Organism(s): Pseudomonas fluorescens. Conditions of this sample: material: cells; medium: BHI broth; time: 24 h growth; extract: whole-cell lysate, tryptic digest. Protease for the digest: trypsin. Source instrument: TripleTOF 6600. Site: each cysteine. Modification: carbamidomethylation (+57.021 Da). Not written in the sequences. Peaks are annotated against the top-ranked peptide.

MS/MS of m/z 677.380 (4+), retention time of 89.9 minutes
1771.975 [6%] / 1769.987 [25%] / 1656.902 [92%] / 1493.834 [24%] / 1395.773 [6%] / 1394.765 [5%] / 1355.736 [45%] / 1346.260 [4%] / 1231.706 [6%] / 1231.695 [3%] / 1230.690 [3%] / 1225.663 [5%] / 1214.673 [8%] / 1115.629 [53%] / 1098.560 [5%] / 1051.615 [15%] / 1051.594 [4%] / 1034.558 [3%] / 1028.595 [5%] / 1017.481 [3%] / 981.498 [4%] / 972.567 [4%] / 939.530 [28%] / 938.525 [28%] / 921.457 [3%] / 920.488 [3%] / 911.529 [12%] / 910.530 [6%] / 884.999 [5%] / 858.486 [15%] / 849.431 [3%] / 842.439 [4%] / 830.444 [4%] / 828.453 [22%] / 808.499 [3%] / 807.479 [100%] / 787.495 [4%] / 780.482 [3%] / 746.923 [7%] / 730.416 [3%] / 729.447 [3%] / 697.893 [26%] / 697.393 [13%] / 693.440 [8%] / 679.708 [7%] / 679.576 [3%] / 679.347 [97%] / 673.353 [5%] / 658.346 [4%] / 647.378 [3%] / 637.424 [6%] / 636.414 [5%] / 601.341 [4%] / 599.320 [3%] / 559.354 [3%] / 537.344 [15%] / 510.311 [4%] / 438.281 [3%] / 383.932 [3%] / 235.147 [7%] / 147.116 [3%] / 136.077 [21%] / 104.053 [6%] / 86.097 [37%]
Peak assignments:
y7	787.50
y12	1230.69
y13^2+	697.39
y14^2+	746.92
y15^2+	828.45
y16^2+	885.00
b4	438.28
b5	537.34
b6	636.41
b7	693.44
b8	807.48
b9	938.53
b10	1051.62
b11	1214.67
y23-17^2+	1231.70
b11-17^2+	599.32
a9	910.53
immonium L/I	86.10
immonium M	104.05
immonium Y	136.08
b9 13C	939.53
Candidate peptides:
1) ARPLVVGNMLYVYGNSGKLEALTIK, probability 0.65
2) ARPLVVGNMIYVYGNSGKLEALTIK, probability 0.25
The I/L forms fit the peaks equally well.
Neutral mass: 2705.491 Da